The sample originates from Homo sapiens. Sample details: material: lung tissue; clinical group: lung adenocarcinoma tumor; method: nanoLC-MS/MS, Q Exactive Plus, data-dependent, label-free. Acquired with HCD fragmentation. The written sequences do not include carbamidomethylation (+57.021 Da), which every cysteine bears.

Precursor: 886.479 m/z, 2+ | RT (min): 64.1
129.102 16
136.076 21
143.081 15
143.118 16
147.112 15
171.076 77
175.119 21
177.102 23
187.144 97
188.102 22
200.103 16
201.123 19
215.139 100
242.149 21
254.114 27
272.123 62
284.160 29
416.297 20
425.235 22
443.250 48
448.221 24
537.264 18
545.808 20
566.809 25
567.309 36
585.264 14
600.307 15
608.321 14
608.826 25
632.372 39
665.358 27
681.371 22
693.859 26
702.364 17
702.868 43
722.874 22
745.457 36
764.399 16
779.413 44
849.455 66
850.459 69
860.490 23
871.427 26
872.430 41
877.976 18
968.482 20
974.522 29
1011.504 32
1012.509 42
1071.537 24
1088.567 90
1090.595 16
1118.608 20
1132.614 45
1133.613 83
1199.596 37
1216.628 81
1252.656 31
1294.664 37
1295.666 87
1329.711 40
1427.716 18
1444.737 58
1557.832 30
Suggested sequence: TLLDLQNNDISELRK
Match confidence: 99%
Modifications: none
Bond coverage: 11 of 14
Organism: Homo sapiens
Precursor neutral mass: 1770.943 Da
Order taken from the database: T1-L2, S11-E12, L13-R14
Labelled peaks:
* 147.112 = y1
* 416.297 = y3
* 632.372 = y5
* 745.457 = y6
* 860.490 = y7
* 974.522 = y8
* 1088.567 = y9
* 1216.628 = y10
* 1329.711 = y11
* 665.358 = y11^2
* 1444.737 = y12
* 722.874 = y12^2
* 1557.832 = y13
* 779.413 = y13^2
* 215.139 = b2
* 443.250 = b4
* 129.102 = y1-H2O
* 1071.537 = y9-NH3
* 1199.596 = y10-NH3
* 600.307 = y10-NH3^2
* 1427.716 = y12-NH3
* 425.235 = b4-H2O
* 187.144 = a2
* 877.976 = prec-NH3^2
* 201.123 = internal IS
* 242.149 = internal LQ